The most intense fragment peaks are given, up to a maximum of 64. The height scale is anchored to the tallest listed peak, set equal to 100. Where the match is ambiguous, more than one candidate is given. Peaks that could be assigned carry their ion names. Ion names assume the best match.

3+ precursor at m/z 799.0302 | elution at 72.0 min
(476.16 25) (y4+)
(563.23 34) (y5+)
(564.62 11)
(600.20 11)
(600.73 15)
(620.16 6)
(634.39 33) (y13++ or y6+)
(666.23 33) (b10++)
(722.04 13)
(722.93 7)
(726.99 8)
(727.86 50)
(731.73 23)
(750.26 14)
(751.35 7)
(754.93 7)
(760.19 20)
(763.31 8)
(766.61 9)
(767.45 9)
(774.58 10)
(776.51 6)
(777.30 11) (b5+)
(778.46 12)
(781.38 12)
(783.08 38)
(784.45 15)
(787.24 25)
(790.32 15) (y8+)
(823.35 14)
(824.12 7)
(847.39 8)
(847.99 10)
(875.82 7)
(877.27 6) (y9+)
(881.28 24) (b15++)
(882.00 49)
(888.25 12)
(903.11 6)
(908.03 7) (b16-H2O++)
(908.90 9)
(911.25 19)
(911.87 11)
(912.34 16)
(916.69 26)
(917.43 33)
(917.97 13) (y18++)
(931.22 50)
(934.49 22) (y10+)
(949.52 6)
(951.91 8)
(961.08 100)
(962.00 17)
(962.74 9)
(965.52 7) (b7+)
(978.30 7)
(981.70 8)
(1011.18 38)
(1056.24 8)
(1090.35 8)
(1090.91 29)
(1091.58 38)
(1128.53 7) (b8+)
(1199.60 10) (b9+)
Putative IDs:
1. (tmt)-TVMSEMGYAMMGSGVASGEDR, probability 99%
Mods: a TMT 6/10/11-plex tag on the N-terminus
Chemical formula: C94[13C]4H160N25[15N]O35S4
Error: +6.7 ppm
Matched intensity: 22%
Protein match: Cell division protein FtsZ (ftsZ, P0A9A8)
Location: 215-235
Taxon: Escherichia coli

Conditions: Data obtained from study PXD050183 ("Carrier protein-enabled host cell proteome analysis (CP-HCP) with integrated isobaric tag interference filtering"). Source species: Escherichia coli. Conditions of this sample: strain: DH5-alpha; material: cell lysate digest; medium: LB broth. The sample was digested using trypsin. Instrument = Orbitrap Fusion; fragmentation = CID. Low-resolution MS/MS; allow 0.5 m/z on fragment masses.